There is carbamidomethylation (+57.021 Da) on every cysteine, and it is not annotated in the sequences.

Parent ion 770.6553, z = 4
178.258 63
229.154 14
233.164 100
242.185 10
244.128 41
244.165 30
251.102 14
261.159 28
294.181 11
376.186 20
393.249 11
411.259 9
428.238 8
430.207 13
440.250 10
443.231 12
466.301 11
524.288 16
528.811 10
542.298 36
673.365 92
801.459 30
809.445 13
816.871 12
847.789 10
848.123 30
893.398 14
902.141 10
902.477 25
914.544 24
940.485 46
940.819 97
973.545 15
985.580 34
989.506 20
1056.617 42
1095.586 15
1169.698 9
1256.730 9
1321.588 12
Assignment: LFDYDETIRPETTLESLAALKPAFNPK
Certainty: 0.99
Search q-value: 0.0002
Order not fixed by the main ion series: E6-E15, P22-N25, P26-K27
Assignments:
a(2) 233.164
internal LK 242.185
y(2) 244.165
b(2) 261.159
b(3) 376.186
internal PAFN 430.207
y(10)^2 528.811
y(6) 673.365
y(7) 801.459
y(22)^3 809.445
y(23)^3 847.789
y(24)^3 902.141
y(24)^3 13C 902.477
y(8) 914.544
y(25)^3 940.485
y(25)^3 13C 940.819
y(9) 985.580
y(26)^3 989.506
y(10) 1056.617
y(11) 1169.698
y(12) 1256.730

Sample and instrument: Digestion was done with trypsin. Instrument: Orbitrap Fusion Lumos; fragmentation: HCD.